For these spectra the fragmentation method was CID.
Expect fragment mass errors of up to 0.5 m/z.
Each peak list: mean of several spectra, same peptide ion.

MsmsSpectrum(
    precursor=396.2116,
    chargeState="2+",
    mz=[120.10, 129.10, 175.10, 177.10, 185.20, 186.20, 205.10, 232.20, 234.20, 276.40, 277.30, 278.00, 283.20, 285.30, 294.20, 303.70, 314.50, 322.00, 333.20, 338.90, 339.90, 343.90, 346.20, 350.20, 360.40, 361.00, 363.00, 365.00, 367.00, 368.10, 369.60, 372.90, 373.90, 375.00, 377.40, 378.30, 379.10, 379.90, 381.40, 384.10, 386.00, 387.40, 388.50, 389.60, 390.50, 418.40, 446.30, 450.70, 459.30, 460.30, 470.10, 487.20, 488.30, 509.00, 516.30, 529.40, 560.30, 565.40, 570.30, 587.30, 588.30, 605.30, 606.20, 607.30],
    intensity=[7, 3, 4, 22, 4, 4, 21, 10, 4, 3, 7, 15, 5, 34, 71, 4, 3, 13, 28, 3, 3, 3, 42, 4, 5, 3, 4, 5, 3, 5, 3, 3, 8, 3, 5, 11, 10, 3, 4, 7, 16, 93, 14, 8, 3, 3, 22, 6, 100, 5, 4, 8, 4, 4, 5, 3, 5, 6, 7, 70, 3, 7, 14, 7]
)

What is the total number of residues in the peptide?
Its length is 7 residues.

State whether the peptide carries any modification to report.
No, none to report.

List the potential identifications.
GFQLNGR (very strong, 99%)

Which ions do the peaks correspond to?
- y4, 459.30
- prec-18^2+, 387.40
- y5^2+, 294.20
- y5, 587.30
- y3, 346.20
- b3, 333.20
- a2, 177.10
- b4, 446.30
- b2, 205.10
- y2, 232.20
- y5-17, 570.30
- immonium F, 120.10
- y4 isotope, 460.30
- b5, 560.30
- y1, 175.10
- y5 isotope, 588.30

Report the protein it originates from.
GrpE protein homolog, mitochondrial (mge1, O43047), residues 203 to 209.